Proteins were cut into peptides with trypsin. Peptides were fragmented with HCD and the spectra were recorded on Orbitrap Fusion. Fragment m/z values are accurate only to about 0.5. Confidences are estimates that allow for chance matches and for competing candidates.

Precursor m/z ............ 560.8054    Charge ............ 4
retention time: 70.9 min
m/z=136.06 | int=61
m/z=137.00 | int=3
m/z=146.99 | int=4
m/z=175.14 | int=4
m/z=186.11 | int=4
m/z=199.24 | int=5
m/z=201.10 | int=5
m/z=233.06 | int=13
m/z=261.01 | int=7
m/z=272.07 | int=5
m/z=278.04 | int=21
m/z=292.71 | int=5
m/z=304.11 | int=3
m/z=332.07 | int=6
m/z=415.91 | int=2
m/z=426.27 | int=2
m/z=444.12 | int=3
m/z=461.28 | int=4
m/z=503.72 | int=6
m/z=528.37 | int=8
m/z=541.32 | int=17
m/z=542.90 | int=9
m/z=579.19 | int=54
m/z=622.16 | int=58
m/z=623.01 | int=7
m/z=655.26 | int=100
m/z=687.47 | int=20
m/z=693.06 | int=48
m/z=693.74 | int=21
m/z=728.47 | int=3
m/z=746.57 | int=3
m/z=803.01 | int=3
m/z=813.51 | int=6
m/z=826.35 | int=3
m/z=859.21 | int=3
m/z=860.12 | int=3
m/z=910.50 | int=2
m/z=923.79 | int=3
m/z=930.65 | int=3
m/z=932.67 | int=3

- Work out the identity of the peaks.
    175.14 y1
  272.07 y2
  541.32 y4
  426.27 y6²⁺
  528.37 y8²⁺
  579.19 y14³⁺
  932.67 y15²⁺
  655.26 y16³⁺
  693.06 y17³⁺
  278.04 b2
  261.01 b2-NH3
  622.16 b11²⁺ or y15³⁺
  136.06 Y immonium

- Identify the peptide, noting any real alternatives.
  YNVELIRAPEGFFYLRPR (high, 99%)

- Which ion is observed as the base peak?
  m/z 655.26 corresponds to y16³⁺, i.e. the last 16 residues (VELIRAPEGFFYLRPR), charge 3+.